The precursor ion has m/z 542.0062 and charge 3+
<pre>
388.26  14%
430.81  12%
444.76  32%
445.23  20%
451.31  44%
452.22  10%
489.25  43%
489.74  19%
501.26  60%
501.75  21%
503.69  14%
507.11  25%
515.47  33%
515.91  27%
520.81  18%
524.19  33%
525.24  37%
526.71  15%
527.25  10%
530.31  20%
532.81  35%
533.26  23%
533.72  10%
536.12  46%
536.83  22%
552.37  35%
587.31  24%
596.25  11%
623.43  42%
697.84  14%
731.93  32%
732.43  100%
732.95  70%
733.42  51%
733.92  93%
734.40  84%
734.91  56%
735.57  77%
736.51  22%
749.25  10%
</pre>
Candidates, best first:
* (+304.21)-REQAVIATK(+304.21) (prob. 99%)
Calculated monoisotopic mass: 1622.9965 Da; Precursor error: +0.2 ppm; Cleavages seen: 4 of 8; Protein: Aldo-keto reductase (KY5_1377, A0A291Q4G3); Protein's organism: Streptomyces formicae; Residues whose order the peaks leave open: R1-V5
Peak identities: 501.26 (b6²⁺) | 536.12 (prec-H2O³⁺) | 451.31 (y1) | 623.43 (y3) | 552.37 (y2) | 444.76 (b5²⁺) | 587.31 (b8²⁺) | 536.83 (b7²⁺) | 452.22 (y1 M+1)

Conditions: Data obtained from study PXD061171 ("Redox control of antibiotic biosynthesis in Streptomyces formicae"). The sample was prepared from Streptomyces formicae. Sample details: material: whole-cell biomass; medium: SFM agar; time: 5 days growth. Digestion: trypsin. The peptide ions were fragmented by CID; the mass spectrometer was Orbitrap Eclipse. MS2 resolution: low (0.5 m/z tolerance).